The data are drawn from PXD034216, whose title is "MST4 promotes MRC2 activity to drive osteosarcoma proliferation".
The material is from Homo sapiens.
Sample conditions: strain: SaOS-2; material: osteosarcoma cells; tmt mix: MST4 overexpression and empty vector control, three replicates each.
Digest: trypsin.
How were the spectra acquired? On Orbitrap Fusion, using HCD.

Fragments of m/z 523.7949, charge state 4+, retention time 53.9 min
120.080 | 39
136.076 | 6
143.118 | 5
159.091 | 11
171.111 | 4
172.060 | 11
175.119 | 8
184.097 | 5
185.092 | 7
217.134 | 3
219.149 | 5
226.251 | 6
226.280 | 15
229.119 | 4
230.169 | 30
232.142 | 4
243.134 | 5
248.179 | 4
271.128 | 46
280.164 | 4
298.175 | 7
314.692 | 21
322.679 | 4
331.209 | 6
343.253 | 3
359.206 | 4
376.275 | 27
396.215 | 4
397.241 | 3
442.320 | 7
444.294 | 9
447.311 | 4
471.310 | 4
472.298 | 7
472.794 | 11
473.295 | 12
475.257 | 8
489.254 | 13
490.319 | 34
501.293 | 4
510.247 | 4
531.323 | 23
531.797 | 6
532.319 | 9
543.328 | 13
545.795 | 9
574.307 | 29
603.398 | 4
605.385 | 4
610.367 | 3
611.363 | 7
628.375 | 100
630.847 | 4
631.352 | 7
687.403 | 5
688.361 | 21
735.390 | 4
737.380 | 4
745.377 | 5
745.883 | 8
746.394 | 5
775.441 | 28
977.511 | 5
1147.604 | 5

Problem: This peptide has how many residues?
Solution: Number of residues: 13.

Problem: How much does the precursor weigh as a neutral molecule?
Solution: It is 2091.150 Da, since (m/z − 1.00728) × 4 gives that value.

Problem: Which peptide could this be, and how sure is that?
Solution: [+229.1629]-REEFWLGLDNLNK[+229.1629]
Conf.: near certain

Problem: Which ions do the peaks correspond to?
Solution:
y1 +K[+229.1629] 376.275
y2 +N 490.319
y3 +L 603.398
b3^2+ +[+229.1629]-REE 322.679
b4^2+ +F 396.215
b5^2+ +W 489.254
b6^2+ +L 545.795
b7 +G 1147.604
b7^2+ 574.307
b8^2+ +L 630.847
b9^2+ +D 688.361
b10^2+ +N 745.377
y2-NH3 473.295
immonium F 120.080
immonium W 159.091
intact tag 230.169
b10^2+ isotope 745.883

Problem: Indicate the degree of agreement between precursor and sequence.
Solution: theoretical_mz=523.7952; error=-0.7 ppm.

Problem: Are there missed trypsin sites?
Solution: 1 (after R1).

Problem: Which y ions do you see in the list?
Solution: y1, y2 and y3.

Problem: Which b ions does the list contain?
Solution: b3, b4, b5, b6, b7, b8, b9 and b10.